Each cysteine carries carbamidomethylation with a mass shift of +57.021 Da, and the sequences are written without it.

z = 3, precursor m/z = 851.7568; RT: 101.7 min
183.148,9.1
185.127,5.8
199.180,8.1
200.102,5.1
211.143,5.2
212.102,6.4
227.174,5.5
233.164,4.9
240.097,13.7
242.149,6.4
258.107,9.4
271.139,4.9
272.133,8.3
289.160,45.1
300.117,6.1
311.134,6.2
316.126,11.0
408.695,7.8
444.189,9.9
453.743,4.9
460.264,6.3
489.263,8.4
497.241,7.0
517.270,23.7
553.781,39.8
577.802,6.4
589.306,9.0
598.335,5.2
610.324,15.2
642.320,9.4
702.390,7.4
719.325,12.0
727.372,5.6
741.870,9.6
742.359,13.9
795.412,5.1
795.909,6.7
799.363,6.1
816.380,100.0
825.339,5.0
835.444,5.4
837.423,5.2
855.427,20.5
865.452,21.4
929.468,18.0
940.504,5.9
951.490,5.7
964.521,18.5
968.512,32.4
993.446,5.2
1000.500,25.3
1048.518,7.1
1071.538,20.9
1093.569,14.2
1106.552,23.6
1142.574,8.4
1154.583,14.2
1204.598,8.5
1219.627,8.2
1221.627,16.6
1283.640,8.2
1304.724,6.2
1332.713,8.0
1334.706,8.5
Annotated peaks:
ion	m/z
y2	289.160
y4	517.270
y6	719.325
y7	816.380
y7²⁺	408.695
y8	929.468
y9	1000.500
y10	1071.538
y11	1142.574
b5	598.335
b6	727.372
b7	855.427
b8	968.512
b9	1154.583
b9²⁺	577.802
b10	1283.640
b10²⁺	642.320
b12²⁺	741.870
y2-NH3	272.133
y7-NH3	799.363
b7-H2O	837.423
b8-NH3	951.490
a2	233.164
int LP-CO	183.148
int AL	185.127
int QA	200.102
int LP	211.143
int EQ-H2O	240.097
int QI	242.149
int EQ	258.107
int QAA	271.139
int PSD	300.117
int WE	316.126
Leading candidate: LFSHLEQIWEQAAALPSDLDNR (99%)
Monoisotopic mass: 2552.2660 Da
Intensity explained: 60%
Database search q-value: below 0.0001
Species: Nitrospira moscoviensis
Neutral mass: 2552.249 Da
Residues the ladder does not order: L1-L5, S17-D18, L19-D20, N21-R22

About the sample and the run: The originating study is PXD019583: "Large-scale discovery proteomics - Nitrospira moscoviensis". Species of origin: Nitrospira moscoviensis. Recorded for this sample: run type: fraction series; strain: M-1; genome: NZ_CP011801.1; material: cells; medium: NOB mineral salts medium with nitrite; setting: membrane bioreactor, steady state; extract: soluble protein fraction, high pH reversed-phase fractionated; fraction: high pH fraction 8. For digestion, trypsin was used. Run on Q Exactive.